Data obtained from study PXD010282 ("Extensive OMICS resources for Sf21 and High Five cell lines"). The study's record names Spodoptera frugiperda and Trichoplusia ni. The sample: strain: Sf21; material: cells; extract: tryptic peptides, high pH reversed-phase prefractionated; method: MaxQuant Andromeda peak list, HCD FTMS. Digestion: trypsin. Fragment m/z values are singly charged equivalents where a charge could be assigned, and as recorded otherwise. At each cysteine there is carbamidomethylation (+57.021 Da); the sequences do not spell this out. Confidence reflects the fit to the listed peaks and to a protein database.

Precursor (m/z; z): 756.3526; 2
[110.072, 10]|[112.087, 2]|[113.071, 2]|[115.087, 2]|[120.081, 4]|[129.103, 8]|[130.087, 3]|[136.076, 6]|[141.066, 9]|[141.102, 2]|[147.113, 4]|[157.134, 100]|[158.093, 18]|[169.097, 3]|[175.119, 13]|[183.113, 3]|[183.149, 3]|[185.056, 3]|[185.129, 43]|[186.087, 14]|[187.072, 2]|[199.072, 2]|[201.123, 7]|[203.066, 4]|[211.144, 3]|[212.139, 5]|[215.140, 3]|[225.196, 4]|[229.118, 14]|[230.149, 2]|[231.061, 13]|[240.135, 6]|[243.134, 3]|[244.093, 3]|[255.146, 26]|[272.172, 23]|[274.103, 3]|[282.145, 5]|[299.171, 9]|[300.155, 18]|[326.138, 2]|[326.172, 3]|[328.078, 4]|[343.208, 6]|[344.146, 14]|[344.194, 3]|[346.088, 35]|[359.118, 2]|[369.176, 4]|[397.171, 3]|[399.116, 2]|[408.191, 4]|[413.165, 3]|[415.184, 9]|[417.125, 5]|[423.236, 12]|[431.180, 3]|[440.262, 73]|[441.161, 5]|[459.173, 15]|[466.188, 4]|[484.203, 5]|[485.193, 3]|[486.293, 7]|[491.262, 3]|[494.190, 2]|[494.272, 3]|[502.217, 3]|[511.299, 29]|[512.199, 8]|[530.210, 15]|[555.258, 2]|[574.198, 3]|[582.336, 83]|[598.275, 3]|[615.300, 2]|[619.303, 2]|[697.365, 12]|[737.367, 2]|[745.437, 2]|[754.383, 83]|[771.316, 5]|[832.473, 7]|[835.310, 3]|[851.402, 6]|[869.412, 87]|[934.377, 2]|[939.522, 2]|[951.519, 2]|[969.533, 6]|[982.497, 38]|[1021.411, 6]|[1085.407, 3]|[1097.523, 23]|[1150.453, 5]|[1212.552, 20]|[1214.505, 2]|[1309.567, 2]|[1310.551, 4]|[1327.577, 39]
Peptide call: AIDDDLDGDAAPAPR (almost certain, 99%)
PTMs: none | Elemental formula: C62H98N18O26 | Precursor error: +0.5 ppm | Matched intensity: 81% | Backbone bonds with an ion: 13 of 14 | Order not shown by the fragments: A1-I2
Identified fragments: 112.087 (imm R-NH3) | 141.102 (internal AP-CO) | 157.134 (a2) | 158.093 (y1-NH3) | 169.097 (internal AP) | 175.119 (y1) | 185.129 (b2) | 187.072 (internal DA) | 201.123 (internal ID-CO) | 203.066 (internal DD-CO) | 229.118 (internal ID) | 231.061 (internal DD) | 240.135 (internal AAP) | 244.093 (internal GDA) | 255.146 (y2-NH3) | 272.172 (y2) | 282.145 (b3-H2O) | 300.155 (b3) | 343.208 (y3) | 344.146 (internal IDD) | 346.088 (internal DDD) | 359.118 (internal DGDA) | 397.171 (b4-H2O) | 415.184 (b4) | 423.236 (y4-NH3) | 440.262 (y4) | 459.173 (internal IDDD) | 494.272 (y5-NH3) | 502.217 (a5) | 511.299 (y5) | 512.199 (b5-H2O) | 530.210 (b5) | 582.336 (y6) | 697.365 (y7) | 754.383 (y8) | 851.402 (y9-H2O) | 869.412 (y9) | 982.497 (y10) | 1097.523 (y11) | 1212.552 (y12) | 1309.567 (y13-H2O) | 1310.551 (y13-NH3) | 1327.577 (y13)